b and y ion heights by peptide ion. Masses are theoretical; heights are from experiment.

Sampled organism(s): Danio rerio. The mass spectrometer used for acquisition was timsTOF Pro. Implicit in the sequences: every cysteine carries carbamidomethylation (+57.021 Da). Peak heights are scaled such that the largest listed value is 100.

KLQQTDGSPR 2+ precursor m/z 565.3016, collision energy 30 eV
272.172=63(y2) 359.204=56(y3) 370.245=68(b3) 416.225=100(y4) 498.303=68(b4) 531.252=29(y5)
632.300=43(y6) 714.378=35(b6) 760.358=82(y7) 858.432=46(b8) 888.417=68(y8) 1001.501=32(y9)

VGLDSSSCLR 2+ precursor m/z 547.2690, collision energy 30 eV
270.181=34(b3) 288.203=68(y2) 385.208=36(b4) 448.234=61(y3) 472.240=100(b5) 535.266=29(y4)
559.272=24(b6) 622.298=47(y5) 709.330=72(y6) 824.357=50(y7) 994.462=30(y9)

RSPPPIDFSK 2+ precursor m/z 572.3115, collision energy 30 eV
234.145=44(y2) 341.193=27(b3) 381.213=46(y3) 438.246=16(b4) 496.240=43(y4) 535.299=25(b5)
609.324=33(y5) 648.383=14(b6) 706.377=23(y6) 763.410=100(b7) 803.430=52(y7) 900.483=19(y8)
910.478=14(b8) 987.515=45(y9) 997.510=20(b9)

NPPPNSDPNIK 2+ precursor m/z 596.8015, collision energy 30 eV
212.103=32(b2) 260.197=28(y2) 309.156=40(b3) 374.240=44(y3) 406.208=21(b4) 471.293=100(y4)
586.320=16(y5) 673.352=9(y6) 722.310=17(b7) 787.394=22(y7) 819.363=16(b8) 884.447=39(y8)
933.406=21(b9) 981.500=78(y9) 1046.490=16(b10)

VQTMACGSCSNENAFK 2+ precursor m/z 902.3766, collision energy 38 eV
228.134=55(b2) 294.181=42(y2) 329.182=82(b3) 365.218=48(y3) 460.222=42(b4) 479.261=100(y4)
531.260=34(b5) 608.304=54(y5) 722.347=62(y6) 1056.442=23(y9) 1113.463=43(y10) 1273.494=10(y11)
1344.531=25(y12) 1475.571=13(y13)

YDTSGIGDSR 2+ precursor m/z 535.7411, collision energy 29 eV
262.151=56(y2) 279.098=56(b2) 377.178=20(y3) 380.145=7(b3) 434.199=92(y4) 467.177=13(b4)
524.199=6(b5) 547.283=52(y5) 604.305=46(y6) 637.283=14(b6) 691.337=48(y7) 792.385=35(y8)
907.412=100(y9)

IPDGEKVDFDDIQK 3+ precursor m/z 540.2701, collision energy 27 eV
275.171=23(y2) 388.255=38(y3) 503.282=48(y4) 512.235=33(b5) 616.278=28(b11^2) 618.309=42(y5)
647.320=51(y11^2) 704.833=81(y12^2) 753.360=100(y13^2) 765.378=53(y6) 880.405=72(y7) 979.473=45(y8)
1236.611=10(y10)